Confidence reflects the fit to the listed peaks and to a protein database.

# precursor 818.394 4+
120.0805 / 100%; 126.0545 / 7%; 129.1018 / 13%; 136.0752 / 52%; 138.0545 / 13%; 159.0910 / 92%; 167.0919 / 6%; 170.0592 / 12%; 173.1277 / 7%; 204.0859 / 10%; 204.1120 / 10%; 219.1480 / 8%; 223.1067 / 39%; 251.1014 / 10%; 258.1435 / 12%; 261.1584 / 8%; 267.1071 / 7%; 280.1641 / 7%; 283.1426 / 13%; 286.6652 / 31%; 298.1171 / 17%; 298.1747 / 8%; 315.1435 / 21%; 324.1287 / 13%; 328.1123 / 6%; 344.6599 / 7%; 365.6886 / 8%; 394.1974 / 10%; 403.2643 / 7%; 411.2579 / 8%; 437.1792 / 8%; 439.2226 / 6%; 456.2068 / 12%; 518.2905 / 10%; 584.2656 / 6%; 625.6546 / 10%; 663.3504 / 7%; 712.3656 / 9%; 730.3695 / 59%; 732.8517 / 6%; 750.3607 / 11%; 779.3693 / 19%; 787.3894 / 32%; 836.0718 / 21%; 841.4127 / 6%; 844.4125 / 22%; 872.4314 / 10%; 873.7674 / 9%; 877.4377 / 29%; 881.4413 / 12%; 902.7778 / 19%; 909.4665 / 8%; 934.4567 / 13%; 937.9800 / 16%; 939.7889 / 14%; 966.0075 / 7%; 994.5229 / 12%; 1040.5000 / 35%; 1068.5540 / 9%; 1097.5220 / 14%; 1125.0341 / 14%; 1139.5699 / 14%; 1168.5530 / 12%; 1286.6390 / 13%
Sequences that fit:
#1 SYWQSLGISPFH[+57.0215]EYAEVVFTANDSGPRR | speculative
#2 SYWQSLGISPFHE[+57.0215]YAEVVFTANDSGPRR | speculative
The peaks do not settle the modification site.
Measured neutral mass: 3269.547 Da
Fragment matches for the leading candidate: {"120.0805": "F immonium", "159.0910": "W immonium", "136.0752": "Y immonium", "223.1067": "a2", "286.6652": "y5++", "836.0718": "y22+++", "315.1435": "internal WQ", "779.3693": "y20+++", "902.7778": "y24+++", "1125.0341": "y19++", "324.1287": "internal H[+57.0215]E", "258.1435": "internal SLG", "1168.5530": "y20++", "750.3607": "y19+++", "872.4314": "y8", "251.1014": "b2", "873.7674": "y23+++", "437.1792": "b3", "298.1747": "internal ISP", "280.1641": "internal ISP-H2O", "841.4127": "y15++"}

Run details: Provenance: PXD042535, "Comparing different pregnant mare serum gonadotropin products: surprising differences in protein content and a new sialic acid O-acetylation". The biological material was derived from Equus caballus. Conditions of this sample: material: pregnant mare serum gonadotropin product; product: company B. Proteolysis was carried out with trypsin. The instrument in this experiment was Q Exactive.